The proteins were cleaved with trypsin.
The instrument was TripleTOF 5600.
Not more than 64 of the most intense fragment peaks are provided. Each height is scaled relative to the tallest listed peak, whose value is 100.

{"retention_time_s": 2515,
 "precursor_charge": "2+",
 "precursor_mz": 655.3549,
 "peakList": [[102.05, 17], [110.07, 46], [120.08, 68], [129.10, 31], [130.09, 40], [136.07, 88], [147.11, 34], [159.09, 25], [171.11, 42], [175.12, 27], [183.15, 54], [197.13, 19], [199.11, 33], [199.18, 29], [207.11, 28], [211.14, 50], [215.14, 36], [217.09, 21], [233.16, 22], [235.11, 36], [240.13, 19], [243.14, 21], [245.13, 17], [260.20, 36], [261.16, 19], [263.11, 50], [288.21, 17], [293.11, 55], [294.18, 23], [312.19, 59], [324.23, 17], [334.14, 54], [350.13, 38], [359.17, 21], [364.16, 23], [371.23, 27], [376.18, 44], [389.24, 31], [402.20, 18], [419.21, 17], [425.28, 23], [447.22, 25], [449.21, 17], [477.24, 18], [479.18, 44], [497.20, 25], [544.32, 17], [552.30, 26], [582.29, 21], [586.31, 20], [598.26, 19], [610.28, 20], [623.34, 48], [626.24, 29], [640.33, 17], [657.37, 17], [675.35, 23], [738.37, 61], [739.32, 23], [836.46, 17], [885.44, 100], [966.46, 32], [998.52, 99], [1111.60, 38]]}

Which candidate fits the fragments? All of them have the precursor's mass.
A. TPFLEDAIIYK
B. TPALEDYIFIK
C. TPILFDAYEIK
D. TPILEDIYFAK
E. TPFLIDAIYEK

It is C, TPILFDAYEIK.

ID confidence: secure, 99%
Annotation: 120.08 imm(F); 129.10 y1-H2O; 130.09 y1-NH3; 136.07 imm(Y); 147.11 y1; 171.11 a2; 199.11 b2; 211.14 internal-PI; 260.20 y2; 293.11 internal-YE; 294.18 b3-H2O; 312.19 b3; 324.23 internal-PIL; 350.13 internal-DAY; 371.23 y3-H2O; 376.18 internal-LFD; 389.24 y3; 425.28 b4; 447.22 internal-LFDA; 479.18 internal-DAYE; 497.20 internal-FDAY; 552.30 y4; 623.34 y5; 738.37 y6; 885.44 y7; 998.52 y8; 1111.60 y9